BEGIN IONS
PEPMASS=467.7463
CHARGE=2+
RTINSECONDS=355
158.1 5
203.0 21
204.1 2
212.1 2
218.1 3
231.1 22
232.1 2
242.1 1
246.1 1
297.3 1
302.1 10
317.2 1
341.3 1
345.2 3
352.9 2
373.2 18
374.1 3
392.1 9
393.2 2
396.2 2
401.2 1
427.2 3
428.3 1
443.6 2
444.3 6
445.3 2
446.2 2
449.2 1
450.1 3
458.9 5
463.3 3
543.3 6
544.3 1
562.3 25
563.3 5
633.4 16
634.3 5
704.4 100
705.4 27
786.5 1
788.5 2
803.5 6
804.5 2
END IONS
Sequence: MVAAVAC[Propionamide]AK
Probability correct: 90%
Also possible: nothing close
Chemical formula: C39H71N11O11S2 | Mass error: +0.5 ppm | Matched intensity: 88% | Protein: Methylcrotonoyl-CoA carboxylase beta chain, mitochondrial (Mccc2, Q3ULD5) | Observed mass: 933.478 Da
Annotated peaks:
704.4,y7
705.4,y7 isotope
562.3,y5
231.1,b2
203.0,a2
373.2,b4
633.4,y6
302.1,b3
392.1,y3
543.3,b6
803.5,y8
444.3,a5
458.9,precursor-H2O++
563.3,y5 isotope
634.3,y6 isotope
463.3,y4
218.1,y2
345.2,a4
352.9,y7++
804.5,y8 isotope
393.2,y3 isotope

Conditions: Taxonomy: Mus musculus. Recorded for this sample: strain: Neuro2a; material: cells; treatment: biotin; extract: streptavidin pull-down, SDS-PAGE gel slice, in-gel trypsin digest; method: nanoLC C18, LTQ-Orbitrap Velos Pro, data-dependent CID. Proteins were digested with trypsin. The fragment scans are low resolution (about ±0.5 m/z).